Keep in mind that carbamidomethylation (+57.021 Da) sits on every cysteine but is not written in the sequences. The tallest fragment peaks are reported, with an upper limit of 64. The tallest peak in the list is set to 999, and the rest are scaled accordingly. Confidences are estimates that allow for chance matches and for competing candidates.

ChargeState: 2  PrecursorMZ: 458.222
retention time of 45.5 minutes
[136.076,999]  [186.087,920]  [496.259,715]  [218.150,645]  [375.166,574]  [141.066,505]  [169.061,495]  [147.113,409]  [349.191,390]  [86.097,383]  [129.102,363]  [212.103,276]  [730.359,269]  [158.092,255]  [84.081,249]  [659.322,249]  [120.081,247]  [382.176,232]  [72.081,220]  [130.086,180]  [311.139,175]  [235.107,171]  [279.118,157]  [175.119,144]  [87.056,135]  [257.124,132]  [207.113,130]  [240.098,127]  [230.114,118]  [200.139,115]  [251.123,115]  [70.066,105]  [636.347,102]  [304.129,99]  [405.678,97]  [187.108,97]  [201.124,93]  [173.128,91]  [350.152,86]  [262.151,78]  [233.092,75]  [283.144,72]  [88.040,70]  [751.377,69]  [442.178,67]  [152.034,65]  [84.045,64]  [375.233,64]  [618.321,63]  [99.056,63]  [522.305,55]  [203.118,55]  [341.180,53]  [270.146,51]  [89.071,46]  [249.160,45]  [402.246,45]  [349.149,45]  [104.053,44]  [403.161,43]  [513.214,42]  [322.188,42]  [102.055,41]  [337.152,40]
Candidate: ANAYFMAK
Confidence in the match: 99%
Next best: none close
Theoretical neutral mass: 914.4320 Da
Bonds covered: 6 of 7
Protein: Glycosyl hydrolase, family 88 (PBR_2585, D8DYU0)
Organism: Segatella baroniae
Peak labels:
mz,ion
147.11,y1
218.15,y2
349.19,y3
496.26,y4
659.32,y5
730.36,y6
186.09,b2
257.12,b3
129.10,y1-18
130.09,y1-17
200.14,y2-18
201.12,y2-17
169.06,b2-17
240.10,b3-17
403.16,b4-17
158.09,a2
207.11,AY-28 internal
235.11,AY internal
251.12,FM-28 internal
279.12,FM internal
283.14,YF-28 internal
311.14,YF internal
349.15,NAY internal
350.15,FMA internal
382.18,AYF internal
442.18,YFM internal
513.21,AYFM internal
84.08,imm K-17
87.06,imm N
104.05,imm M
120.08,imm F
136.08,imm Y

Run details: This one is from Segatella baroniae B14. Conditions of this sample: strain: B14; material: cells; medium: M2-B. Proteins were cut into peptides with trypsin. Tandem mass spectra were obtained on Q Exactive HF by means of HCD fragmentation.